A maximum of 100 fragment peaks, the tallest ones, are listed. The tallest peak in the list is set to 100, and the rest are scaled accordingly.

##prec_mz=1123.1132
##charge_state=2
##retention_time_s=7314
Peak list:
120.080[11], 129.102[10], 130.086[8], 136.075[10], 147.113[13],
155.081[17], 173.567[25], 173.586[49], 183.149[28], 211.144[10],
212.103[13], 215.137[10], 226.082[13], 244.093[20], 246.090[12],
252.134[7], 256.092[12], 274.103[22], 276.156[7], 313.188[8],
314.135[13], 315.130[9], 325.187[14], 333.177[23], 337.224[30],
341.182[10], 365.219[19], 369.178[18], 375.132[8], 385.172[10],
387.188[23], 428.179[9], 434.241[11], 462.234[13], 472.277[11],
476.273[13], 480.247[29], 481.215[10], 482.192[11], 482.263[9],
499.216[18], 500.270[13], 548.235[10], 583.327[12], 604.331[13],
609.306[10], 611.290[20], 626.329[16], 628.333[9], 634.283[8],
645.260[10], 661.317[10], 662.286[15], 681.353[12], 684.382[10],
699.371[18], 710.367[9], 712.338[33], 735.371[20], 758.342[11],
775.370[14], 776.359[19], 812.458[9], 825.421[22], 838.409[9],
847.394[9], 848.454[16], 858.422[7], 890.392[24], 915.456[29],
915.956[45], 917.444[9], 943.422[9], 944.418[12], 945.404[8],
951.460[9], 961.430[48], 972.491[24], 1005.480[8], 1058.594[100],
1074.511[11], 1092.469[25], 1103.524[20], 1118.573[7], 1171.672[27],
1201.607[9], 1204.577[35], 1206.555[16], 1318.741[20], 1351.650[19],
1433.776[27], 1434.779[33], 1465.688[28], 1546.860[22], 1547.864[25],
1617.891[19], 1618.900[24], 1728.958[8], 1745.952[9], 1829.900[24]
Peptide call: GDTLLQALDFLPLLMQTVEK
Match probability: 0.99
PTMs: none
Share of listed intensity explained: 34%
Bonds covered: 15 of 19
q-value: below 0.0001
Source protein: Stalled ribosome sensor GCN1 (Gcn1, E9PVA8)
Measured neutral mass: 2244.212 Da
Residues the ladder does not order: G1-T3, P12-L13, T17-V18
Labelled peaks: y1+ (147.113) | y2+ (276.156) | y4+ (476.273) | y5+ (604.331) | y6+ (735.371) | y7+ (848.454) | y9+ (1058.594) | y10+ (1171.672) | y11+ (1318.741) | y12+ (1433.776) | y13+ (1546.860) | y14+ (1617.891) | y15+ (1745.952) | b3+ (274.103) | b4+ (387.188) | b5+ (500.270) | b6+ (628.333) | b7+ (699.371) | b8+ (812.458) | y1-H2O+ (129.102) | y1-NH3+ (130.086) | b3-H2O+ (256.092) | b4-H2O+ (369.178) | b5-H2O+ (482.263) | b7-H2O+ (681.353) | a5+ (472.277) | int(LQA) (313.188) | int(PLLMQ) (583.327) | F immonium (120.080) | y12+ iso1 (1434.779) | y13+ iso1 (1547.864) | y14+ iso1 (1618.900)
Likely interfering peptide: NPTDAYLDAMMNEAPGPINFTMFLTMFGEK, charge 3, m/z 1122.84; its peaks: b2+ (212.103) | y3+ (333.177) | b4+ (428.179) | y4+ (480.247) | b5+ (499.216) | y5+ (611.290) | y6+ (712.338) | y7+ (825.421) | b8+ (890.392) | b9+ (961.430) | y8+ (972.491) | b10+ (1092.469) | y9+ (1103.524) | y10+ (1204.577) | y11+ (1351.650) | y12+ (1465.688) | y16+ (1829.900)

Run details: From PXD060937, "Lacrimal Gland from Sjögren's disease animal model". This sample is of Mus musculus origin. The sample: material: lacrimal gland; strain: NOR/LtJ (NOD-derived); health: Sjögren's disease model (dry eye); time: 38 weeks of age; extract: urea lysate, S-Trap tryptic digest. enzyme=trypsin. Instrument: Orbitrap Fusion ETD (fragmentation by HCD).